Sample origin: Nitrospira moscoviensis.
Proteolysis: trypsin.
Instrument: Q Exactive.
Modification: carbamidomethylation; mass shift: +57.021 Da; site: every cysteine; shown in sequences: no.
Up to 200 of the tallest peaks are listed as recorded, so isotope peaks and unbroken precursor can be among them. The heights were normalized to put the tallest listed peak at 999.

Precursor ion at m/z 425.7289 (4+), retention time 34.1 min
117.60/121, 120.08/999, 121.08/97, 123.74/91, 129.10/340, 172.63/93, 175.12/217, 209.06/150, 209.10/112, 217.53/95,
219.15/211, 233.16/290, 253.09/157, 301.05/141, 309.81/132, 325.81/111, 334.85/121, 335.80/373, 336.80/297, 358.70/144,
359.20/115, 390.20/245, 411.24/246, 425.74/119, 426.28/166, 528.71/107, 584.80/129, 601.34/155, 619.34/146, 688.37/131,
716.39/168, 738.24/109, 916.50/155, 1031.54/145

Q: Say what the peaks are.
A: y1 = 175.12 | y3 = 411.24 | y5 = 619.34 | y6 = 716.39 | y6(2+) = 358.70 | y8 = 916.50 | y9 = 1031.54 | y10(2+) = 584.80 | y10(3+) = 390.20 | a2 = 233.16 | internal AH = 209.10 | internal HD = 253.09 | immonium F = 120.08 | immonium F 13C = 121.08 | y6(2+) 13C = 359.20

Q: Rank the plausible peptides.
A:
* LFVTAHDISPAHHVR	99%

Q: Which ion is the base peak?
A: The m/z 120.08 peak is immonium F, meaning the immonium ion of phenylalanine.